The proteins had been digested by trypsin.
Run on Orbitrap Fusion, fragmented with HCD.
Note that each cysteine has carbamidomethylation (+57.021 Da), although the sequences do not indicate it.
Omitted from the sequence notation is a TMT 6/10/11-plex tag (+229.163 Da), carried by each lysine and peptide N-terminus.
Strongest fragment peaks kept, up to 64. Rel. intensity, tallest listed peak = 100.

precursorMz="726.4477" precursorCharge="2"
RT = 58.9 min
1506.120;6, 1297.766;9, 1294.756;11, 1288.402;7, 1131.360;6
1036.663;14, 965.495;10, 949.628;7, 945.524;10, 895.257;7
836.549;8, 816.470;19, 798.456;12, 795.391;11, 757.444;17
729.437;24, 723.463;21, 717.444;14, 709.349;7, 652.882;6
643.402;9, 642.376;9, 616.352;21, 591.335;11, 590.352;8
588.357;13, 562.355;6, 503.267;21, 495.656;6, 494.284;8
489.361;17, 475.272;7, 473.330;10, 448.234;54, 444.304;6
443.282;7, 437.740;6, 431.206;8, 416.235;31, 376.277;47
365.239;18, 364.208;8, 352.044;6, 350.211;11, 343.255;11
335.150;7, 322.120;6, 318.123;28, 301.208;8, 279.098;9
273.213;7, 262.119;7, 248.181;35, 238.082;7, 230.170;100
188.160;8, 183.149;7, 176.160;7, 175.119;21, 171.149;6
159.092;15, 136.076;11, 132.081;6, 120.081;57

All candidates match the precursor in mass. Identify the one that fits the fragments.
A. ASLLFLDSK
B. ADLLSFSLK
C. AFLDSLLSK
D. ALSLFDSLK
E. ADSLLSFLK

Answer: E, ADSLLSFLK. Per candidate, the matched b and y ions number 2 for A, 7 for B, 2 for C, 3 for D and 12 for E.

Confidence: high, 99%
Ion assignments:
* 120.08 = imm. F
* 230.17 = whole tag
* 273.21 = a(1)
* 301.21 = b(1)
* 376.28 = y(1)
* 416.24 = b(2)
* 475.27 = a(3)
* 489.36 = y(2)
* 503.27 = b(3)
* 588.36 = a(4)
* 616.35 = b(4)
* 717.44 = precursor-H2O 2+
* 723.46 = y(4)
* 729.44 = b(5)
* 798.46 = b(6)-H2O
* 816.47 = b(6)
* 836.55 = y(5)
* 945.52 = b(7)-H2O
* 949.63 = y(6)
* 1036.66 = y(7)